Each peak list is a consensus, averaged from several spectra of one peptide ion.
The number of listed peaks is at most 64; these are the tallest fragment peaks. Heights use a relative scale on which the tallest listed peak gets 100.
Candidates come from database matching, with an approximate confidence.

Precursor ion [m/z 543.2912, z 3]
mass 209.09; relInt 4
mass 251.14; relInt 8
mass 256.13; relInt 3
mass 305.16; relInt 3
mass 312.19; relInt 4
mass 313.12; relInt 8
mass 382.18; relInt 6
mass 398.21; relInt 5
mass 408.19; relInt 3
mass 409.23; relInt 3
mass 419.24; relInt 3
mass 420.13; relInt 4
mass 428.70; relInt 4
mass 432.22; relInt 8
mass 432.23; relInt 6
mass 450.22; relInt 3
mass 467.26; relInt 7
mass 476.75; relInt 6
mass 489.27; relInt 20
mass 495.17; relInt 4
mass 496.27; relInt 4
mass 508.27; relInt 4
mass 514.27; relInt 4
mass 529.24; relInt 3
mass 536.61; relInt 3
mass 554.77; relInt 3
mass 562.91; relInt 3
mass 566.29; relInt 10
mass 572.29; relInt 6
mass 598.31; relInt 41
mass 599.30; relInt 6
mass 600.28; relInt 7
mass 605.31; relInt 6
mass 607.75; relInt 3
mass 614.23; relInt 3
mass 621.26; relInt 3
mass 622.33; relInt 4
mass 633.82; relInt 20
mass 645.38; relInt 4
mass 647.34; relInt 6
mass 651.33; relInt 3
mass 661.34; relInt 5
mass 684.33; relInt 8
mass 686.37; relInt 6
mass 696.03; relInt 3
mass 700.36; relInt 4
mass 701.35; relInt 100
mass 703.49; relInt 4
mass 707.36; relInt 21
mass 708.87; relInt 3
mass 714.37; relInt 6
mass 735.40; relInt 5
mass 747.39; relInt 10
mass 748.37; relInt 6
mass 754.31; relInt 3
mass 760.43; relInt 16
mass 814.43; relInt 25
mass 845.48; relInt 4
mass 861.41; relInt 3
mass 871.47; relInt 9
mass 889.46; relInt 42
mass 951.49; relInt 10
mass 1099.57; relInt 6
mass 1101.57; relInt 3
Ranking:
1. TIFAPFHLPDGGTVR	confident, 99%
Modified residues: none; Theoretical neutral mass: 1626.8518 Da; Residues whose order the peaks leave open: T1-I2, P5-F6, H7-L8, P9-D10, G11-R15
Fragment assignments:
251.14 → int HL
382.18 → int PFH
398.21 → int FHL
489.27 → y5
598.31 → y11++
633.82 → y12++
701.35 → y7
707.36 → y13++
814.43 → precursor++
951.49 → y9

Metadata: Organism: Zea mays. The experiment used CID for fragmentation.